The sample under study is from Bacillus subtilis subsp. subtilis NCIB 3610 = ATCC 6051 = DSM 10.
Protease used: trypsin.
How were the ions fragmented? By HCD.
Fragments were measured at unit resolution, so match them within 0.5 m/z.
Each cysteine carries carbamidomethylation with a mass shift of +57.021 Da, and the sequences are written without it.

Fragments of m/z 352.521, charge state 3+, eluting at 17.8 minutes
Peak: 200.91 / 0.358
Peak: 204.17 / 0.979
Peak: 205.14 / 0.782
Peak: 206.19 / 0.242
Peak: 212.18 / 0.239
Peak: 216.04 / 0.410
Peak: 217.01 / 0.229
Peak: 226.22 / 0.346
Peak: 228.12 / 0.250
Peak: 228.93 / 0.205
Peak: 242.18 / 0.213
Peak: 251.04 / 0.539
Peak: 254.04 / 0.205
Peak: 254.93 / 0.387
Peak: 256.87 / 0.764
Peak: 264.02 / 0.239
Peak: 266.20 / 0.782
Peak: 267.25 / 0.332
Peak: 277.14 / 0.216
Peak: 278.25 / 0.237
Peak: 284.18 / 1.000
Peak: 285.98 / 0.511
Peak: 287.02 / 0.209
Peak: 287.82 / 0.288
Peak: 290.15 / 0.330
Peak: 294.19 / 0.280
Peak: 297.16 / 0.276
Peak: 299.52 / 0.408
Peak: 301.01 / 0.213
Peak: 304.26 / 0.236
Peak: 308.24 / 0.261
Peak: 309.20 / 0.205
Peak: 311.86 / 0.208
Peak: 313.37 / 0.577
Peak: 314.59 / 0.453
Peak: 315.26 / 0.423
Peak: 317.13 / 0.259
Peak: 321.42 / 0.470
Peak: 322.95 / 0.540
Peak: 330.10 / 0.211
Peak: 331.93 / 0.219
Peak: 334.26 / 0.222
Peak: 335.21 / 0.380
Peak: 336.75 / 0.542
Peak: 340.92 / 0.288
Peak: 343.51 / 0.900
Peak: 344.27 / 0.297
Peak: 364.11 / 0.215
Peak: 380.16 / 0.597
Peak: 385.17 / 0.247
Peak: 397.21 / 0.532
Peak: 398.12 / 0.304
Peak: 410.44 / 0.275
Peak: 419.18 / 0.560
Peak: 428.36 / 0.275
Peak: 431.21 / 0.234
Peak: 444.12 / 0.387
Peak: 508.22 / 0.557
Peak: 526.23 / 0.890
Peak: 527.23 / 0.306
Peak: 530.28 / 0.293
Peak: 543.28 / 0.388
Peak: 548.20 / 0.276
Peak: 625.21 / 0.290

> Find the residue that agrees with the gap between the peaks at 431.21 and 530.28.
The residue matching the gap of 99.07 is valine (V), residue mass 99.07.

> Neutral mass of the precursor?
(m/z − 1.00728) × 3 = 1054.541 Da.

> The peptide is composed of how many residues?
The peptide has 9 residues.

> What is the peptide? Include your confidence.
NSQTVEIHK
Conf.: probable

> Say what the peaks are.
{"284.18": "y2 +HK", "397.21": "y3 +I", "526.23": "y4 +E", "625.21": "y5 +V", "313.37": "y5^2", "431.21": "b4", "216.04": "b4^2", "530.28": "b5 +V", "330.10": "b3 or b6^2", "527.23": "y4+i"}

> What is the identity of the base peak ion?
The peak at m/z 284.18 is y2: the last 2 residues (HK), charge 1+.